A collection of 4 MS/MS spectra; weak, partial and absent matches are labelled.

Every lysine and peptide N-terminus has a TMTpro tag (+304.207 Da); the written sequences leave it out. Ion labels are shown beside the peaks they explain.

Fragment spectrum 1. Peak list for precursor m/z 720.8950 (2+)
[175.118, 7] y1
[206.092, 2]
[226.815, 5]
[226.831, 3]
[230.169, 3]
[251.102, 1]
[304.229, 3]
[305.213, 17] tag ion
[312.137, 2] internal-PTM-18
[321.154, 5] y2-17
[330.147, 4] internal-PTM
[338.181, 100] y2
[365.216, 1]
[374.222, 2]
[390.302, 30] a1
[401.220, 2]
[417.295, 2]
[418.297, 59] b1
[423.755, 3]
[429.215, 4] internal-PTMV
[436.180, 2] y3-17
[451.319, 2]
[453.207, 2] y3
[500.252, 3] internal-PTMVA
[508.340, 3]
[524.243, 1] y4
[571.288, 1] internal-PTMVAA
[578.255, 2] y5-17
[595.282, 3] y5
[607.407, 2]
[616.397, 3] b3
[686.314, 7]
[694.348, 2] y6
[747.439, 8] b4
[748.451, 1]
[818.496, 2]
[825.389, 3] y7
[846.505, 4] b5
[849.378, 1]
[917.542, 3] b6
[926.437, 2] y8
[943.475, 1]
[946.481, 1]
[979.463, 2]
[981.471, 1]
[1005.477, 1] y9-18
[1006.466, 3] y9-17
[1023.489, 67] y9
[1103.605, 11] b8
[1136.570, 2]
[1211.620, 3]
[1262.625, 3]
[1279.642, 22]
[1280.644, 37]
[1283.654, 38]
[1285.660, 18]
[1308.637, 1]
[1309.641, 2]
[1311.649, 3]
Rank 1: IPTMVAADYR
Chance of being right: 99%
Calculated monoisotopic mass: 1439.7767 Da | Precursor neutral mass: 1439.775 Da

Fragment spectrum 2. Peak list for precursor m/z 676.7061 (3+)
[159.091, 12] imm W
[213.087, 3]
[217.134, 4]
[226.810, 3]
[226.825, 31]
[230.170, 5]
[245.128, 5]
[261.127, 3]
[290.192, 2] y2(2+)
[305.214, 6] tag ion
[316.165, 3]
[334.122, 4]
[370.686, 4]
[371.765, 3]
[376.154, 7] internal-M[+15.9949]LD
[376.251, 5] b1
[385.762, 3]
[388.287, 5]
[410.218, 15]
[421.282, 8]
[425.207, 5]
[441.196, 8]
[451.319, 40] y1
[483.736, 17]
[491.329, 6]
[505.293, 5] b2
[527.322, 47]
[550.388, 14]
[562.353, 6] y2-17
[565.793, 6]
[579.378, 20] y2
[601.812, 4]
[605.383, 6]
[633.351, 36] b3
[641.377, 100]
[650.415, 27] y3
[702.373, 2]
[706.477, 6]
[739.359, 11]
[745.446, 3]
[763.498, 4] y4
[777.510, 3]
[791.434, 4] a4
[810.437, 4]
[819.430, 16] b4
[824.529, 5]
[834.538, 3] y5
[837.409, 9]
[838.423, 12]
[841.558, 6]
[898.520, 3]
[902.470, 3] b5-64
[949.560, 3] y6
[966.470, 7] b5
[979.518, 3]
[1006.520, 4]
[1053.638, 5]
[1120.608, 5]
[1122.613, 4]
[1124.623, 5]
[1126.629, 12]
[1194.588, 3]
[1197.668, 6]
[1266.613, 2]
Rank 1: AEQWM[+15.9949]LDALAQK
Chance of being right: 50%
Close rivals: AEQWM[+15.9949]IDALAQK - 50%
The sequence fits with Ile and with Leu.
Precursor neutral mass: 2027.096 Da
Probably co-isolated: ASM[+15.9949]EVPAPFAGVVK [z=3] - y2 at 550.39, y4 at 706.48, b4 at 739.36, y5 at 777.51, b5 at 838.42, b7 at 1006.52

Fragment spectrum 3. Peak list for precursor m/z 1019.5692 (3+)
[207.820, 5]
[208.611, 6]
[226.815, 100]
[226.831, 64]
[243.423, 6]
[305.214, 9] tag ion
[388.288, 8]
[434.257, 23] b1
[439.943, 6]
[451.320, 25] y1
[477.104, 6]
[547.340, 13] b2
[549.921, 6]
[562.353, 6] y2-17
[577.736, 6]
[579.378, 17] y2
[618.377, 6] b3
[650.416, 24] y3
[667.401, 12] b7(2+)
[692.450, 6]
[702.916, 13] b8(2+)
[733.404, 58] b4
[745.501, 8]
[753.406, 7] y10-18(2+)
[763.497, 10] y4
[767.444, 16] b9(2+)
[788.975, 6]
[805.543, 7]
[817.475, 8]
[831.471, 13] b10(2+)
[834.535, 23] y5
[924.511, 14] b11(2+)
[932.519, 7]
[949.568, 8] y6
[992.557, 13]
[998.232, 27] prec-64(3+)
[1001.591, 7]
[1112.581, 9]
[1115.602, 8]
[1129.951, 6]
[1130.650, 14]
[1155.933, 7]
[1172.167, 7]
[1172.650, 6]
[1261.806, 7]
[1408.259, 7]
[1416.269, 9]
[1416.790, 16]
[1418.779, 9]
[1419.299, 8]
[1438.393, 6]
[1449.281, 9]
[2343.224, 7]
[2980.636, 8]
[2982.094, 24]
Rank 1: EIADPAKAEQWM[+15.9949]LDALAQK
Chance of being right: 50%
Close rivals: EIADPAKAEQWM[+15.9949]IDALAQK - 50%
The sequence fits with Ile and with Leu.
Precursor neutral mass: 3055.686 Da

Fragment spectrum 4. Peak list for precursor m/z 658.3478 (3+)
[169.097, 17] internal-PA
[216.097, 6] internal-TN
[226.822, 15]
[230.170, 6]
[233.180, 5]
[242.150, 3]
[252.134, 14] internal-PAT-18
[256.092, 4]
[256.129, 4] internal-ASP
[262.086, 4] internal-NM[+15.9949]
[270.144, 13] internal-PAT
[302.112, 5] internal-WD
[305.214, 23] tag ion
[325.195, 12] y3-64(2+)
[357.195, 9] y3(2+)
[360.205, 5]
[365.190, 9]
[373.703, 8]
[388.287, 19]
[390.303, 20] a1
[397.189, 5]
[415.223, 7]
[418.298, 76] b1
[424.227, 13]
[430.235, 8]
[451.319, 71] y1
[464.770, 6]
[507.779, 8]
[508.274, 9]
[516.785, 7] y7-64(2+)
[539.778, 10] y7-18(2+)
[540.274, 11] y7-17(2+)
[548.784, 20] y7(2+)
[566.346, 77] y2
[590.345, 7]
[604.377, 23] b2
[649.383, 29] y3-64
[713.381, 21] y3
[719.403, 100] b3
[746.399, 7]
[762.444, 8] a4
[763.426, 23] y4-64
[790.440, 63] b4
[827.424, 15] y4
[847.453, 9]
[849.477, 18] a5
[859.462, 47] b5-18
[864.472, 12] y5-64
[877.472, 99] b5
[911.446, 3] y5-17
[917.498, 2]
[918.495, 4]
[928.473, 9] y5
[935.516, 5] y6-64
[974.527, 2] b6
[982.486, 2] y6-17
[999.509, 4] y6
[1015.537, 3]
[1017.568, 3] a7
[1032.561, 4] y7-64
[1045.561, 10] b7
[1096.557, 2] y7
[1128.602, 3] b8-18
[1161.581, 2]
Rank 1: IWDASPATNM[+15.9949]DK
Chance of being right: 99%
Calculated monoisotopic mass: 1972.0221 Da | Precursor neutral mass: 1972.022 Da

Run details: Sample organism: Bdellovibrio bacteriovorus HD100. The study measures the proteome of the predatory bacterium Bdellovibrio bacteriovorus HD100 across its whole predatory life cycle on Escherichia coli K-12 MG1655 prey, sampling from 15 min to 7 h after mixing, plus attack-phase predator and prey-only controls. Each biological replicate (five in total) was TMTpro 18-plex labelled with a pooled reference, then fractionated at high pH before LC-MS/MS. Digested with trypsin. The peptides were measured on Orbitrap Fusion Lumos.